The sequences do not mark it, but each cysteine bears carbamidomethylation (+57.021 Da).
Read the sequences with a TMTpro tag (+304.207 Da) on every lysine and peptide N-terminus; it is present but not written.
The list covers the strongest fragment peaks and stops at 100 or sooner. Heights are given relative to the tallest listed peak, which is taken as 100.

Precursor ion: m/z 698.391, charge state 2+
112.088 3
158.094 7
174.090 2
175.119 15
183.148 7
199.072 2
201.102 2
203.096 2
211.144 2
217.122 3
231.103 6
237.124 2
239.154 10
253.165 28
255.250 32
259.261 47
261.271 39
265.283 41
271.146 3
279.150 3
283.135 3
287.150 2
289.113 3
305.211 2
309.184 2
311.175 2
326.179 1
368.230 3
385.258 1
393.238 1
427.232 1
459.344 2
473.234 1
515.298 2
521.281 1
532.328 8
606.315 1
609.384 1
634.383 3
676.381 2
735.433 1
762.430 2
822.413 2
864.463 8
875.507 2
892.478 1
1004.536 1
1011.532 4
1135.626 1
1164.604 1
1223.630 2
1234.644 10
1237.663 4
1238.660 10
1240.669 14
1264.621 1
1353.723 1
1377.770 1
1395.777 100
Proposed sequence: SELTEFPLR
P(correct): 0.90
Elemental formula: C57[13C]7H103N13[15N]2O19; Monoisotopic mass: 1394.7730 Da; Explained intensity: 34%; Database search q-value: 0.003; Specificity: one end was not made by the enzyme; Residues whose order the peaks leave open: P7-L8
Marked peaks:
175.119 y1
385.258 y3
532.328 y4
875.507 y7
1004.536 y8
521.281 b2
634.383 b3
735.433 b4
864.463 b5
1011.532 b6
158.094 y1-17
368.230 y3-17
515.298 y4-17
1395.777 precursor
112.088 R-17 immonium

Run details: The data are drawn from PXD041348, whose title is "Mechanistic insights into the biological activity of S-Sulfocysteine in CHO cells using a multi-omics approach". The sample material stems from Cricetulus griseus. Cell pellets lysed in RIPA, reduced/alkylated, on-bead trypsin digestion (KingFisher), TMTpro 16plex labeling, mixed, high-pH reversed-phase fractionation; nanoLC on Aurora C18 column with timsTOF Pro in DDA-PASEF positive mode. Sample details: run type: fraction series; strain: CHO-K1 GS; material: cells; extract: tryptic peptides, high pH reversed-phase fraction; fraction: fraction 2. Cleaved with trypsin. Mass spectrometer used: timsTOF Pro.